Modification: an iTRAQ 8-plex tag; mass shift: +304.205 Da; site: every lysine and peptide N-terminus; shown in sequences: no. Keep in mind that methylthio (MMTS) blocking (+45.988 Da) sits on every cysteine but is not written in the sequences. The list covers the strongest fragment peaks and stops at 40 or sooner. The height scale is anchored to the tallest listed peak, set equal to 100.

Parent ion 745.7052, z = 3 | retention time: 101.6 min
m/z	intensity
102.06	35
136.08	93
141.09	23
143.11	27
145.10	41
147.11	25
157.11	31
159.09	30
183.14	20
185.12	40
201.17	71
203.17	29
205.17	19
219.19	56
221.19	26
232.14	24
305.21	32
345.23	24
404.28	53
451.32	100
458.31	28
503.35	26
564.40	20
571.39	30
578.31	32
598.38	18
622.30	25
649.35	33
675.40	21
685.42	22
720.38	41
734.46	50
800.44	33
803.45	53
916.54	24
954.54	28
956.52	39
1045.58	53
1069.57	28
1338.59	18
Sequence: TGDAATTDEDGYYIILGR (99%)
Modified residues: only the fixed ones
Precursor error: -3.2 ppm
Matched intensity: 35%
Protein: Malonate--CoA ligase (LLUT_LOCUS27068, A0AAV1XYP2)
Order not shown by the fragments: T1-D3, T6-E9, G17-R18
Peaks accounted for:
136.08 → imm Y
157.11 → y1-H2O+
232.14 → y2+
305.21 → tag ion
345.23 → y3+
458.31 → y4+
571.39 → y5+
578.31 → b3+
649.35 → b4+
720.38 → b5+
734.46 → y6+
954.54 → y8+
1069.57 → y9+
1338.59 → b11+

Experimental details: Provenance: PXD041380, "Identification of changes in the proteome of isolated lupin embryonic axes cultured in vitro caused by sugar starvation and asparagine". The study covers Lupinus albus and Lupinus mutabilis. The study asks how sugar starvation and asparagine feeding change the proteome of lupin embryonic axes, with a focus on lipid breakdown, peroxisomes and autophagy. Embryonic axes of white lupin and Andean lupin were isolated from imbibed seeds and cultured for 96 h in the dark on Heller medium with or without 60 mM sucrose, each with or without 35 mM asparagine. Proteins were compared by multiplexed iTRAQ labelling in three independent experiments. Experimental condition: material: embryonic axes; time: 96 h in vitro culture; medium: Heller medium. The enzyme used for digestion was trypsin. Note that the instrument was Q Exactive.